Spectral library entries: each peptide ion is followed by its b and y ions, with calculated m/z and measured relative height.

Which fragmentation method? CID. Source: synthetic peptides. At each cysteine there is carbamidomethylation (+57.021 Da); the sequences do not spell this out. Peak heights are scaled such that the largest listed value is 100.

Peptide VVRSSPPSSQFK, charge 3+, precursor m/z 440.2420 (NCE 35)
(265.1583,14) b(5)++
(313.6847,100) b(6)++
(347.1819,43) y(6)++
(362.2110,29) b(7)++
(395.7083,64) y(7)++
(405.7271,21) b(8)++
(422.2398,29) y(3)+
(509.2718,21) y(4)+
(529.3093,79) b(5)+
(560.7909,14) y(10)++
(586.8066,7) b(11)++
(596.3038,29) y(5)+
(610.3251,21) y(11)++
(693.3566,50) y(6)+

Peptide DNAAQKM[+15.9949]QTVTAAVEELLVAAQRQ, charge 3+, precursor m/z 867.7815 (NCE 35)
(303.1775,6) y(2)+
(431.2361,13) y(3)+
(502.2732,35) y(4)+
(573.3104,32) y(5)+
(672.3787,19) y(6)+
(673.8221,6) b(13)++
(723.3563,10) b(14)++
(785.4628,10) y(7)+
(787.8776,6) b(15)++
(849.9729,10) y(16)++
(852.3989,13) b(16)++
(903.3989,6) b(8)+
(908.9409,32) b(17)++
(965.4830,61) b(18)++
(1015.0172,81) b(19)++
(1027.5895,6) y(9)+
(1050.5358,100) b(20)++
(1051.5674,39) y(19)++
(1086.0543,45) b(21)++
(1103.5150,6) b(10)+
(1150.0836,42) b(22)++
(1151.1152,23) y(21)++
(1228.1342,35) b(23)++

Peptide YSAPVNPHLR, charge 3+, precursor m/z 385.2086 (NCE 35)
(251.1026,15) b(2)+
(261.6610,3) y(4)++
(318.6824,2) y(5)++
(368.2166,1) y(6)++
(416.7430,60) y(7)++
(452.2616,100) y(8)++
(495.7776,21) y(9)++
(522.3147,5) y(4)+
(636.3576,3) y(5)+

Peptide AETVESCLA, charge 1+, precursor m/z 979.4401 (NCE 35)
(302.1347,3) b(3)+
(363.1697,3) y(3)+
(450.2017,5) y(4)+
(530.2457,7) b(5)+
(579.2443,16) y(5)+
(617.2777,7) b(6)+
(678.3127,12) y(6)+
(777.3083,36) b(7)+
(779.3604,12) y(7)+
(890.3924,100) b(8)+

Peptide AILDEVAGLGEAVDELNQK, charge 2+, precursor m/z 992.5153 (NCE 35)
(389.2143,10) y(3)+
(413.2395,2) b(4)+
(502.2984,5) y(4)+
(542.2820,2) b(5)+
(631.3409,9) y(5)+
(636.8251,2) y(12)++
(641.3505,6) b(6)+
(712.3876,9) b(7)+
(746.3679,37) y(6)+
(769.4091,17) b(8)+
(845.4363,17) y(7)+
(882.4931,44) b(9)+
(900.4547,3) y(17)++
(916.4734,25) y(8)+
(939.5146,11) b(10)+
(956.9968,1) y(18)++
(1045.5160,17) y(9)+
(1068.5571,12) b(11)+
(1102.5375,100) y(10)+
(1139.5942,13) b(12)+
(1215.6216,14) y(11)+
(1238.6627,20) b(13)+
(1272.6431,51) y(12)+
(1343.6802,29) y(13)+
(1353.6897,5) b(14)+
(1442.7485,5) y(14)+
(1482.7322,7) b(15)+
(1571.7911,2) y(15)+
(1595.8163,16) b(16)+
(1709.8593,3) b(17)+
(1837.9178,3) b(18)+

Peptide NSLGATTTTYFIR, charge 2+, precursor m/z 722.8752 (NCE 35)
(288.2030,7) y(2)+
(315.1663,20) b(3)+
(372.1878,7) b(4)+
(435.2714,27) y(3)+
(443.2249,12) b(5)+
(544.2725,9) b(6)+
(598.3348,26) y(4)+
(622.3377,53) y(11)++
(645.3203,6) b(7)+
(665.8537,3) y(12)++
(699.3824,24) y(5)+
(746.3679,3) b(8)+
(800.4301,45) y(6)+
(847.4156,5) b(9)+
(901.4778,59) y(7)+
(1002.5255,91) y(8)+
(1010.4789,7) b(10)+
(1073.5626,23) y(9)+
(1130.5841,100) y(10)+
(1157.5474,6) b(11)+
(1243.6681,9) y(11)+
(1270.6313,7) b(12)+